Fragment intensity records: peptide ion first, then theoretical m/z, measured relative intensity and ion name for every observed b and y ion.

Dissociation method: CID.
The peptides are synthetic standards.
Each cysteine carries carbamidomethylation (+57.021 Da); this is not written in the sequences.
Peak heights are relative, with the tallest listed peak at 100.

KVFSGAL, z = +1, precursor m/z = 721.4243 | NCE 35
x 228.171; int 1.0; ion b2 / x 260.160; int 2.0; ion y3 / x 347.193; int 5.0; ion y4
x 375.239; int 10.0; ion b3 / x 462.271; int 13.0; ion b4 / x 494.261; int 22.0; ion y5
x 519.293; int 22.0; ion b5 / x 590.330; int 100.0; ion b6 / x 593.329; int 9.0; ion y6

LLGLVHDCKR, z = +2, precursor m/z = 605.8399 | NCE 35
x 175.119; int 3.0; ion y1 / x 227.175; int 6.0; ion b2 / x 284.197; int 22.0; ion b3
x 303.214; int 2.0; ion y2 / x 358.169; int 13.0; ion y5 2+ / x 397.281; int 9.0; ion b4
x 407.703; int 10.0; ion y6 2+ / x 463.245; int 25.0; ion y3 / x 464.245; int 15.0; ion y7 2+
x 492.756; int 99.0; ion y8 2+ / x 496.349; int 7.0; ion b5 / x 549.298; int 35.0; ion y9 2+
x 578.271; int 46.0; ion y4 / x 633.408; int 14.0; ion b6 / x 715.330; int 100.0; ion y5
x 748.435; int 16.0; ion b7 / x 814.399; int 57.0; ion y6 / x 908.466; int 2.0; ion b8
x 927.483; int 4.0; ion y7 / x 984.504; int 27.0; ion y8 / x 1036.561; int 14.0; ion b9

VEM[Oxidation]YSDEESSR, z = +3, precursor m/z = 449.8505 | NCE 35
x 175.119; int 5.9; ion y1 / x 229.118; int 2.9; ion b2 / x 239.616; int 11.8; ion y4 2+
x 262.151; int 5.9; ion y2 / x 304.138; int 14.7; ion y5 2+ / x 349.183; int 100.0; ion y3
x 361.651; int 17.6; ion y6 2+ / x 376.154; int 11.8; ion b3 / x 405.167; int 5.9; ion y7 2+
x 478.226; int 61.8; ion y4 / x 486.699; int 8.8; ion y8 2+ / x 539.217; int 20.6; ion b4
x 560.217; int 2.9; ion y9 2+ / x 607.268; int 11.8; ion y5 / x 624.738; int 5.9; ion y10 2+
x 626.249; int 20.6; ion b5 / x 741.276; int 32.4; ion b6 / x 870.319; int 17.6; ion b7

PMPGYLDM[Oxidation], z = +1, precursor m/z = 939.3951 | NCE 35
x 546.238; int 27.0; ion b5 / x 557.228; int 1.0; ion y4 / x 659.322; int 9.0; ion b6
x 711.302; int 100.0; ion y6 / x 774.349; int 15.0; ion b7 / x 842.342; int 2.0; ion y7

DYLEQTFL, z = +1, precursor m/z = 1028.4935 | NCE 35
x 508.277; int 4.1; ion y4 / x 521.224; int 3.1; ion b4 / x 637.319; int 4.1; ion y5
x 649.283; int 9.3; ion b5 / x 750.403; int 24.7; ion y6 / x 897.399; int 100.0; ion b7
x 913.467; int 6.2; ion y7

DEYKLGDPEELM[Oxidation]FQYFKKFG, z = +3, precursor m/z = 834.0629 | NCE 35
x 245.077; int 3.2; ion b2 / x 351.203; int 11.3; ion y3 / x 408.140; int 8.1; ion b3
x 459.248; int 1.6; ion y7 2+ / x 459.714; int 1.6; ion b8 2+ / x 479.298; int 8.1; ion y4
x 532.782; int 3.2; ion y8 2+ / x 536.235; int 8.1; ion b4 / x 588.756; int 4.8; ion b10 2+
x 606.299; int 8.1; ion y9 2+ / x 626.366; int 12.9; ion y5 / x 645.298; int 6.5; ion b11 2+
x 649.319; int 27.4; ion b5 / x 662.842; int 8.1; ion y10 2+ / x 706.341; int 14.5; ion b6
x 718.816; int 19.4; ion b12 2+ / x 727.363; int 14.5; ion y11 2+ / x 789.429; int 43.6; ion y6
x 791.884; int 8.1; ion y12 2+ / x 792.350; int 9.7; ion b13 2+ / x 821.368; int 59.7; ion b7
x 840.411; int 58.1; ion y13 2+ / x 856.380; int 8.1; ion b14 2+ / x 897.924; int 11.3; ion y14 2+
x 917.488; int 6.5; ion y7 / x 918.420; int 6.5; ion b8 / x 926.435; int 83.9; ion y15 2+
x 937.911; int 8.1; ion b15 2+ / x 982.977; int 100.0; ion y16 2+ / x 1011.445; int 9.7; ion b16 2+
x 1047.463; int 37.1; ion b9 / x 1064.556; int 11.3; ion y8 / x 1075.493; int 3.2; ion b17 2+
x 1128.556; int 12.9; ion y18 2+ / x 1139.540; int 21.0; ion b18 2+ / x 1176.505; int 11.3; ion b10
x 1211.592; int 6.5; ion y9 / x 1213.075; int 4.8; ion b19 2+ / x 1289.590; int 4.8; ion b11
x 1324.676; int 3.2; ion y10 / x 1436.625; int 3.2; ion b12